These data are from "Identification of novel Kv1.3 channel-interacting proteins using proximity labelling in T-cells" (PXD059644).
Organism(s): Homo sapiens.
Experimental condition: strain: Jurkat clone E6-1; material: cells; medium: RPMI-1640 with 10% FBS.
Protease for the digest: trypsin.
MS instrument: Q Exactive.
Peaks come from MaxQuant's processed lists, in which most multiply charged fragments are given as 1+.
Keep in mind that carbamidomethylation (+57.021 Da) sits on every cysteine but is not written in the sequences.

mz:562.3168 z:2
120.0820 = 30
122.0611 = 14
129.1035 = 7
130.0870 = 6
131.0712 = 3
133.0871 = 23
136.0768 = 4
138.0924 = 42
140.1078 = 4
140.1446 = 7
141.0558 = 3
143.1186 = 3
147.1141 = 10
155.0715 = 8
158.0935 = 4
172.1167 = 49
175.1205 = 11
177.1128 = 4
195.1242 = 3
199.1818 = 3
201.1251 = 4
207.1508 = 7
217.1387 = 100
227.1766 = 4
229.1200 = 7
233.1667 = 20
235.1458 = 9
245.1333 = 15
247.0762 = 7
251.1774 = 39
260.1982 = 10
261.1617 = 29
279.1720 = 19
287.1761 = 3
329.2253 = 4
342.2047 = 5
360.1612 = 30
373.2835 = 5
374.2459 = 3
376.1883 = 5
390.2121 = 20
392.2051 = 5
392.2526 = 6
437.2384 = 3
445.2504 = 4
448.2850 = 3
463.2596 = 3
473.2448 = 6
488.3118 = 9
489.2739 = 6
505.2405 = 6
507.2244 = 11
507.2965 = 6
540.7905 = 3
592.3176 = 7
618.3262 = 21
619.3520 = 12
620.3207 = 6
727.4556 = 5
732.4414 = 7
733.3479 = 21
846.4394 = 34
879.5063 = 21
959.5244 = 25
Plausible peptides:
* MIFLMDLLK [99%]
Modifications: none
Chemical formula: C53H90N10O12S2
Calculated mass: 1122.6181 Da
Precursor error: +0.8 ppm
Bonds covered: 7 of 8
Organism: Homo sapiens
Order not shown by the fragments: M1-I2
Fragment matches:
120.0820 = 30 <Imm-F>
122.0611 = 14 <unknown>
129.1035 = 7 <y1-H2O>
130.0870 = 6 <y1-NH3>
131.0712 = 3 <unknown>
133.0871 = 23 <unknown>
136.0768 = 4 <unknown>
138.0924 = 42 <unknown>
140.1078 = 4 <unknown>
140.1446 = 7 <unknown>
141.0558 = 3 <unknown>
143.1186 = 3 <unknown>
147.1141 = 10 <y1>
155.0715 = 8 <unknown>
158.0935 = 4 <unknown>
172.1167 = 49 <unknown>
175.1205 = 11 <unknown>
177.1128 = 4 <unknown>
195.1242 = 3 <unknown>
199.1818 = 3 <int LL-CO>
201.1251 = 4 <int DL-CO>
207.1508 = 7 <unknown>
217.1387 = 100 <a2>
227.1766 = 4 <int LL>
229.1200 = 7 <int DL>
233.1667 = 20 <int IF-CO>
235.1458 = 9 <unknown>
245.1333 = 15 <b2>
247.0762 = 7 <int MD>
251.1774 = 39 <unknown>
260.1982 = 10 <y2>
261.1617 = 29 <int IF>
279.1720 = 19 <unknown>
287.1761 = 3 <unknown>
329.2253 = 4 <unknown>
342.2047 = 5 <int DLL>
360.1612 = 30 <int LMD>
373.2835 = 5 <y3>
374.2459 = 3 <int IFL>
376.1883 = 5 <unknown>
390.2121 = 20 <unknown>
392.2051 = 5 <b3>
392.2526 = 6 <unknown>
437.2384 = 3 <unknown>
445.2504 = 4 <unknown>
448.2850 = 3 <unknown>
463.2596 = 3 <unknown>
473.2448 = 6 <int LMDL>
488.3118 = 9 <y4>
489.2739 = 6 <unknown>
505.2405 = 6 <unknown>
507.2244 = 11 <unknown>
507.2965 = 6 <unknown>
540.7905 = 3 <unknown>
592.3176 = 7 <unknown>
618.3262 = 21 <unknown>
619.3520 = 12 <y5>
620.3207 = 6 <unknown>
727.4556 = 5 <unknown>
732.4414 = 7 <y6>
733.3479 = 21 <b6-H2O>
846.4394 = 34 <unknown>
879.5063 = 21 <y7>
959.5244 = 25 <b8-H2O>